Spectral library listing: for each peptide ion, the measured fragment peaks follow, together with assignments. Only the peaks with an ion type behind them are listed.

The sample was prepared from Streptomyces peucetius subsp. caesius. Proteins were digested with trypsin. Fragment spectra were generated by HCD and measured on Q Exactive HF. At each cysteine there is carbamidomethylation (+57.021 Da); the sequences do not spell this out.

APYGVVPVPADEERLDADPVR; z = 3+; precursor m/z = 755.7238
169.097	128	b2
169.134	54	int. VP-CO
175.119	182	y1
197.129	62	int. VP
221.092	40	int. YG
233.129	113	int. PY-CO
261.123	75	int. PY
314.150	42	b3-H2O
318.146	146	int. PYG
320.161	55	int. YGV
332.160	46	b3
353.229	31	y3-H2O
354.215	38	y3-NH3
371.240	999	y3
389.179	74	b4
417.212	167	int. PYGV
460.255	178	a5
488.247	146	b5
516.282	61	int. PYGVV
557.306	114	y5
559.326	76	a6
587.318	57	b6
600.303	44	y10(2+)
741.860	78	y13(2+)
839.923	456	y15(2+)
889.456	153	y16(2+)
967.501	104	y18(2+)
1049.033	93	y19(2+)
1563.780	67	y14-H2O
1564.757	49	y14-NH3
Reliability: 0.99